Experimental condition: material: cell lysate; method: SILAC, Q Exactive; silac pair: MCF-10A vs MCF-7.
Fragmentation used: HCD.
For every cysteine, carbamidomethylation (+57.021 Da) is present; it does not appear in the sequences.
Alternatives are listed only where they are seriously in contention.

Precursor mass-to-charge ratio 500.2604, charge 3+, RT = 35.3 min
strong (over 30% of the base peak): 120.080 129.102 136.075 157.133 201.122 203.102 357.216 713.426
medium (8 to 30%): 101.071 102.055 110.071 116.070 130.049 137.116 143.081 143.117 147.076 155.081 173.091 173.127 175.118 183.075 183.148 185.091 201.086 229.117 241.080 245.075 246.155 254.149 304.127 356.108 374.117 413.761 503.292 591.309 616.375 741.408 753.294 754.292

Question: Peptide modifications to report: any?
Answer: Modifications to report: none.

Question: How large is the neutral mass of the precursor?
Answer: Applying (m/z − 1.00728) × 3 yields 1497.759 Da.

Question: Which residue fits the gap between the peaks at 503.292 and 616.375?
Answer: Observed 113.083, residue mass 113.084, matched to leucine or isoleucine (L/I).

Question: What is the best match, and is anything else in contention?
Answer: EAVEEDIPIAKER, probability 0.99

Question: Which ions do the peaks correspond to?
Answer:
713.426  y6
357.216  y6(2+)
503.292  y4
175.118  y1
173.091  a2
356.108  int(EED-H2O)
102.055  a1
201.086  b2
374.117  int(EED)
183.075  b2-H2O
616.375  y5
413.761  y7(2+)
591.309  y10-H2O(2+)